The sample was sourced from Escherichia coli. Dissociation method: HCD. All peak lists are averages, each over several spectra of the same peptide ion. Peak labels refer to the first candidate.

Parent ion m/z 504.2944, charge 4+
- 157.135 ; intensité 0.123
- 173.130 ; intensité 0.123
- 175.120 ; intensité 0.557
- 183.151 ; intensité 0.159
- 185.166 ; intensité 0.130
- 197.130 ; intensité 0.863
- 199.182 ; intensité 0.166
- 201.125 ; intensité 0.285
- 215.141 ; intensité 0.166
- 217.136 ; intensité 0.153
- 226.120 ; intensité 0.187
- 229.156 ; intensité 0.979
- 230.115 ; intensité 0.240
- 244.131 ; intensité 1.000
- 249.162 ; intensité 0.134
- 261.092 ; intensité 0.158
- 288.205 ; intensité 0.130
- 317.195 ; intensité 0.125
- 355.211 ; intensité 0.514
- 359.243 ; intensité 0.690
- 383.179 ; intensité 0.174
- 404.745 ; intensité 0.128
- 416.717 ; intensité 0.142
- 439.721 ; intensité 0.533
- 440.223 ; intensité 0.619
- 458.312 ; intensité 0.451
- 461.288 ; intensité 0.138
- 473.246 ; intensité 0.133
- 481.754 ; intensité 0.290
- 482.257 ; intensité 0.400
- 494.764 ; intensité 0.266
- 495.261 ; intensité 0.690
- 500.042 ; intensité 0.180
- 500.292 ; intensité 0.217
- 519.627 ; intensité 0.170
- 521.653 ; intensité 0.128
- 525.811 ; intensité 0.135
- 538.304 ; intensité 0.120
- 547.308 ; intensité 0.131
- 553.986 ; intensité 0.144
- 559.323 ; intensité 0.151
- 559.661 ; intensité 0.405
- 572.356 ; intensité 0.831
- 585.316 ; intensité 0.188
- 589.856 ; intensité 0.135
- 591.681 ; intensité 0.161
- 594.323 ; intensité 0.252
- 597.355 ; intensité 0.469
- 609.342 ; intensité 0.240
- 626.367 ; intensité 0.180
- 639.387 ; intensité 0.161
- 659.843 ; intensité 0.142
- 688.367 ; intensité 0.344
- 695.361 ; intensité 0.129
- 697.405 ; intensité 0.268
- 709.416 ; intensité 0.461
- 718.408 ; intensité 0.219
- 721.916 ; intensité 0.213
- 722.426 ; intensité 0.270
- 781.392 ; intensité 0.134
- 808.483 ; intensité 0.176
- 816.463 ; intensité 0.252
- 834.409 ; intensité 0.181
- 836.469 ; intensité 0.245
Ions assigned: 175.120 -> y1, 288.205 -> y2, 359.243 -> y3, 458.312 -> y4, 572.356 -> y5, 709.416 -> y6, 355.211 -> y6^2, 808.483 -> y7, 404.745 -> y7^2, 461.288 -> y8^2, 525.811 -> y9^2, 589.856 -> y10^2, 559.661 -> y14^3, 597.355 -> y15^3, 609.342 -> b5, 722.426 -> b6, 836.469 -> b7, 547.308 -> b9^2, 721.916 -> b12^2, 519.627 -> b13^3, 538.304 -> b9-18^2, 197.130 -> a2, 500.042 -> parent-17^4, 500.292 -> parent-17^4+i
Putative IDs:
1. Q[Gln->pyro-Glu]ILDRLNKELVHNVALR (99%)
Elemental formula: C89H152N28O25
Calculated monoisotopic mass: 2013.1483 Da
Share of listed intensity explained: 43%
Bonds covered: 14 of 16
Protein: Large ribosomal subunit assembly factor BipA (bipA, P0DTT0)
Order not shown by the fragments: Q1-I2, D4-R5